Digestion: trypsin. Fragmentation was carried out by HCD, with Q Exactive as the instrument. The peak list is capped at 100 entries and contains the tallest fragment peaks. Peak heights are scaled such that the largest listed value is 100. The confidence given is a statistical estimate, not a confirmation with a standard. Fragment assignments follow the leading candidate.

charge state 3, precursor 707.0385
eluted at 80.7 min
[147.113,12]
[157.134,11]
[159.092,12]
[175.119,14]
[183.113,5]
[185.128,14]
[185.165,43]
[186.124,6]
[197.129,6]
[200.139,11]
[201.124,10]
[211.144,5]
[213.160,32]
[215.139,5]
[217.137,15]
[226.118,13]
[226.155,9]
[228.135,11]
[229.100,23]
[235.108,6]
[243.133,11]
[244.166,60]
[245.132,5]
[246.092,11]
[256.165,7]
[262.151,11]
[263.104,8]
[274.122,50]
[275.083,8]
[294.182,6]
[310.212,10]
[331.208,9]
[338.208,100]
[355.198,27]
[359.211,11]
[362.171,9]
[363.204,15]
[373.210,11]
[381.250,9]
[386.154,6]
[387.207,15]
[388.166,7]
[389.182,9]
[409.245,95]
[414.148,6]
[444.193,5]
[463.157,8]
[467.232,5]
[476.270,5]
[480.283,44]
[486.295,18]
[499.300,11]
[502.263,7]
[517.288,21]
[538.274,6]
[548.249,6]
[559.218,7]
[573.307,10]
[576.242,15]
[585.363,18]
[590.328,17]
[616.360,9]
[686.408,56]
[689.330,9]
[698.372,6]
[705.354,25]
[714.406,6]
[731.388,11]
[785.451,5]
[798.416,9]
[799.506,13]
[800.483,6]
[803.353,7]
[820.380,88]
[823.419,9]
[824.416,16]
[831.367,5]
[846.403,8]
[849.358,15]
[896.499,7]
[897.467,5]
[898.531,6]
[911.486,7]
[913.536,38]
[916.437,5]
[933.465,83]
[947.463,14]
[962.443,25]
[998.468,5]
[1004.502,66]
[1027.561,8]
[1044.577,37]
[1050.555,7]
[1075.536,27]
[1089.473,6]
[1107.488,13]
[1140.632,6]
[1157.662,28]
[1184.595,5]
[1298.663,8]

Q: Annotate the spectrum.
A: y2+ = 244.166; y6+ = 686.408; b3+ = 274.122; y8+ = 913.536; y9+ = 1044.577; y10+ = 1157.662; y3-H2O+ = 355.198; b10+ = 1075.536; b9+ = 962.443; y5+ = 585.363; y4+ = 486.295; b4+ = 387.207; b8+ = 849.358; y1+ = 147.113; a4+ = 359.211; y3+ = 373.210; y2-H2O+ = 226.155; y9-NH3+ = 1027.561; y8-NH3+ = 896.499; C(cam)NI internal = 388.166; y10-NH3+ = 1140.632

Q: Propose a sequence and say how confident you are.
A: AAMISTC(cam)NILMNLTVLEPK (99%)

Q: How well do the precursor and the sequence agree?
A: theoretical_mz=707.0368; error=+2.3 ppm.

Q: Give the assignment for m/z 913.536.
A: The signal at m/z 913.536 corresponds to y8+, namely the last 8 residues (NLTVLEPK), charge 1+.